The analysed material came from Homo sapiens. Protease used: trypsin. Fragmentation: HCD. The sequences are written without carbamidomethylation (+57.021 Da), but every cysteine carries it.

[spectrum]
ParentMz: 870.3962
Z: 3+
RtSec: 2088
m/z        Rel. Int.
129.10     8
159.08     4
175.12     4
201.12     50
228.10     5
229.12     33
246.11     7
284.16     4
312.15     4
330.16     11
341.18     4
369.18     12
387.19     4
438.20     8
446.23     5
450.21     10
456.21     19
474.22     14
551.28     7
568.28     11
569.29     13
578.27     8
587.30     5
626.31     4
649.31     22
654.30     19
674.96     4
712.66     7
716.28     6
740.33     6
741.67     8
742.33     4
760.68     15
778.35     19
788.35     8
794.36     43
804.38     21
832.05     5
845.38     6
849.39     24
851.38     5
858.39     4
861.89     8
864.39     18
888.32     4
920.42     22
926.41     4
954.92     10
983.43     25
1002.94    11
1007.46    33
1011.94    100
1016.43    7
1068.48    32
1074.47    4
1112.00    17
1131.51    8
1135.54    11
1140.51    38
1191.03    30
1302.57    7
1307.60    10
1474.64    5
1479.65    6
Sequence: N[Deamidated]LTGSLGGGEDKGDGDKSAAEAQGMSR (prob. 99%)
Mods: deamidation on N1; Calculated monoisotopic mass: 2608.1671 Da; Precursor error: -0.1 ppm; Share of listed intensity explained: 89%; From protein: Complexin-3 (CPLX3, Q8WVH0); Residues: 15-41; Protein's organism: Homo sapiens; Order taken from the database: G13-D14, G15-D16, G24-S26
Fragment ions: [(175.12, "y1+"), (450.21, "y4+"), (578.27, "y5+"), (649.31, "y6+"), (778.35, "y7+"), (849.39, "y8+"), (920.42, "y9+"), (1007.46, "y10+"), (1135.54, "y11+"), (568.28, "y11++"), (1307.60, "y13+"), (654.30, "y13++"), (1479.65, "y15+"), (740.33, "y15++"), (804.38, "y16++"), (861.89, "y17++"), (926.41, "y18++"), (954.92, "y19++"), (983.43, "y20++"), (1011.94, "y21++"), (1068.48, "y22++"), (1112.00, "y23++"), (1140.51, "y24++"), (760.68, "y24+++"), (1191.03, "y25++"), (794.36, "y25+++"), (832.05, "y26+++"), (229.12, "b2+"), (330.16, "b3+"), (387.19, "b4+"), (474.22, "b5+"), (587.30, "b6+"), (1302.57, "b14+"), (845.38, "b18++"), (1002.94, "y21-H2O++"), (1131.51, "y24-H2O++"), (312.15, "b3-H2O+"), (369.18, "b4-H2O+"), (456.21, "b5-H2O+"), (569.29, "b6-H2O+"), (626.31, "b7-H2O+"), (201.12, "a2+"), (446.23, "a5+"), (864.39, "parent-H2O+++"), (159.08, "int. TG"), (228.10, "int. TGS-H2O"), (246.11, "int. TGS")]